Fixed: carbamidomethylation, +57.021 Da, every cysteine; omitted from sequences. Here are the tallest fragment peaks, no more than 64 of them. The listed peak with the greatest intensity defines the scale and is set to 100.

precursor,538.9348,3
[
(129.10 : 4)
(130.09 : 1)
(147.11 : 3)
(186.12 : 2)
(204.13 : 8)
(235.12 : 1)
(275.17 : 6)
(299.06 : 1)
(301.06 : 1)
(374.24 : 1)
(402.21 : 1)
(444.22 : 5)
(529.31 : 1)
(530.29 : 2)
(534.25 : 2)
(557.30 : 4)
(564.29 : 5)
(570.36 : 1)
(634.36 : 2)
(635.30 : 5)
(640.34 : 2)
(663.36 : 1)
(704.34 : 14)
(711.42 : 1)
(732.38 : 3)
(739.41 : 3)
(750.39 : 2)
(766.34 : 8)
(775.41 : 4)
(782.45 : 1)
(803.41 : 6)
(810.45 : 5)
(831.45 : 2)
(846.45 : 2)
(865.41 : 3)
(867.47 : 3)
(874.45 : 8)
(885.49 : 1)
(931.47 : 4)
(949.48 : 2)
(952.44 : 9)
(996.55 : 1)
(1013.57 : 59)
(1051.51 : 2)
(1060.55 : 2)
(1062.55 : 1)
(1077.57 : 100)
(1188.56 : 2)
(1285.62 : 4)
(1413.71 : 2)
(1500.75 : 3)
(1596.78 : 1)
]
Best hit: NSKPHVSVMTSQGDK - 95%
Modified residues: none | Chemical formula: C66H111N21O24S | Backbone bonds with an ion: 11 of 14 | Stretches of unproven order: S11-D14
What each peak is:
952.44	y9+
766.34	y7+
635.30	y6+
564.29	b5+
1285.62	y12+
129.10	y1-H2O+
1500.75	y14+
865.41	y8+
147.11	y1+
732.38	b7-H2O+
1413.71	y13+
534.25	y5+
750.39	b7+
1188.56	y11+
831.45	b8-H2O+
1051.51	y10+
130.09	y1-NH3+
663.36	b6+

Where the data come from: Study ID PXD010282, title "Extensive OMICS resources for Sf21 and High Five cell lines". Species in the dataset: Spodoptera frugiperda and Trichoplusia ni. Experimental condition: strain: High Five; material: cells; extract: tryptic peptides, high pH reversed-phase prefractionated; method: MaxQuant Andromeda peak list, HCD FTMS. The enzyme used for digestion was trypsin. These are deconvoluted peaks, so an ion of higher charge, the precursor included, can appear at its 1+ m/z.